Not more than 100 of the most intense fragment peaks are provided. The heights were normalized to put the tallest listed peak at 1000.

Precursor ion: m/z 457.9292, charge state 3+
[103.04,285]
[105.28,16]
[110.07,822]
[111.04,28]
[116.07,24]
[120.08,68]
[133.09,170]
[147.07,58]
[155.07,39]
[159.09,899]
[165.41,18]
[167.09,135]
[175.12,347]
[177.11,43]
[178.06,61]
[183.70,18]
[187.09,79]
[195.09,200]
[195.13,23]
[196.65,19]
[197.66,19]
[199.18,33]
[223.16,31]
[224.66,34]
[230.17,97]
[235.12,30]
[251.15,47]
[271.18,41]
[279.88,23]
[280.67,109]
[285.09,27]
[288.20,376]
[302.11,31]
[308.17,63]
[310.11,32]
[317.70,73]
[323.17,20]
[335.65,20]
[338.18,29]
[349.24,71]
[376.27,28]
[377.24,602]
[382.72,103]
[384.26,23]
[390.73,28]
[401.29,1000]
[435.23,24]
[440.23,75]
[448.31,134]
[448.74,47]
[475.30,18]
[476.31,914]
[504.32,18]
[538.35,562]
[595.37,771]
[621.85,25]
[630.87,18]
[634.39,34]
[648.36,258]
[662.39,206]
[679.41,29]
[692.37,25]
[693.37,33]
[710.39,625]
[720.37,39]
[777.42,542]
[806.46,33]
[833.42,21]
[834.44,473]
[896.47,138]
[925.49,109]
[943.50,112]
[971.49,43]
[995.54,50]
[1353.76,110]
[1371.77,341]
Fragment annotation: y1 +R 175.12; y2 +L 288.20; y3 +L 401.29; y4 +H 538.35; y5 +G 595.37; y6 +N(+0.98) 710.39; y7 +W 896.47; y7^2+ 448.74; y8 +V 995.54; b1 +(+229.16)-F 377.24; b2 +V 476.31; b3 +W 662.39; b4 +N(+0.98) 777.42; b5 +G 834.44; b6 +H 971.49; y2-NH3 271.18; y3-NH3 384.26; y6-NH3 693.37; y7-NH3^2+ 440.23; a1 349.24; a2 448.31; a6 943.50; p 1371.77; int(GH-CO) 167.09; int(GH) 195.09; int(HL-CO) 223.16; int(HL) 251.15; int(WN(+0.98)) 302.11; int(GHL) 308.17; int(N(+0.98)GH) 310.11; imm H 110.07; imm F 120.08; imm W 159.09; cleaved tag 230.17
Top hit: (+229.16)-FVWN(+0.98)GHLLR
Confidence: near certain
Close rivals: none
Formula: C63[13C]4H99N16[15N]O14
Calculated mass: 1370.7662 Da
Precursor error: -0.3 ppm
Cleavages seen: 8 of 8
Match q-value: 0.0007
From protein: Phosphatidylinositol-3-phosphatase SAC1 (Sacm1l, Q9EP69)
Location: 166-174
Taxon: Mus musculus
Neutral mass: 1370.766 Da
Order not shown by the fragments: none

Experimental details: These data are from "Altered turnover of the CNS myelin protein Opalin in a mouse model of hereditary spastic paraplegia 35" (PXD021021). Origin (species): Mus musculus. The sample: material: brain myelin; mixed conditions: wild type and FA2H knockout at 6, 13 and 17 months. Protein cleavage by trypsin. Mass spectrometer: LTQ Orbitrap Velos. The peak lists were processed by MaxQuant, which moves fragments of known charge to their 1+ m/z.